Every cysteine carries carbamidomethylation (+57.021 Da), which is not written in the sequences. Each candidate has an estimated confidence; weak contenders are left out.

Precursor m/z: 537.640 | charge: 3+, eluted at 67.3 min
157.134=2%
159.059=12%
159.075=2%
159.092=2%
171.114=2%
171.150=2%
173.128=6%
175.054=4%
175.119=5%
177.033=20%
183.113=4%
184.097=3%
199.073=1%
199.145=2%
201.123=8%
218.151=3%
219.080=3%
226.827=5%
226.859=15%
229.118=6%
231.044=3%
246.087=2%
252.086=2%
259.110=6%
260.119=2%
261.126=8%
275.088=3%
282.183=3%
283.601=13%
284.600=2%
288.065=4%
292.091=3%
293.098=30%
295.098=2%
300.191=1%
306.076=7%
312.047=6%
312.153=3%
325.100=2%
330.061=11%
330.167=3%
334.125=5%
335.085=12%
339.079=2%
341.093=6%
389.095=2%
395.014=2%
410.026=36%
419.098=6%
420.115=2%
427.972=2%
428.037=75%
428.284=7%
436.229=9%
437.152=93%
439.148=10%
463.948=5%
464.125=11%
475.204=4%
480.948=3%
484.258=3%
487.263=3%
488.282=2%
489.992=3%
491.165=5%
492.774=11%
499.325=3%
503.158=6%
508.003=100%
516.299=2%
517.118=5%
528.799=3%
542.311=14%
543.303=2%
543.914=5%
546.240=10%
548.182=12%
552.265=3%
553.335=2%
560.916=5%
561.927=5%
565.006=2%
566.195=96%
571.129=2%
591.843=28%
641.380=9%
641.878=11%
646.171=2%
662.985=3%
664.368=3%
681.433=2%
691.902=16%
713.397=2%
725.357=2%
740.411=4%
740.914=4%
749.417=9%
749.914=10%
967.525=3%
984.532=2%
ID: LDTVVVPTNRPMIR, 90%
Elemental formula: C70H123N21O20S | Intensity explained: 16% | Backbone bonds with an ion: 8 of 13 | Organism: Escherichia coli | Neutral mass: 1609.898 Da
Peak identities: y1 175.119 | a2 201.123 | b2 229.118 | b3-H2O 312.153 | b3 330.167 | y8-NH3(2+) 484.258 | y8(2+) 492.774 | y4 516.299 | y9(2+) 542.311 | y10(2+) 591.843 | y11(2+) 641.380 | y11(2+) 13C 641.878 | y12(2+) 691.902 | y13-H2O(2+) 740.411 | y13-NH3(2+) 740.914 | y13(2+) 749.417 | y13(2+) 13C 749.914 | y8-NH3 967.525 | y8 984.532

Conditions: Species sampled: Escherichia coli. Recorded for this sample: material: cells. The proteins were cleaved with trypsin. Spectra were acquired by HCD fragmentation.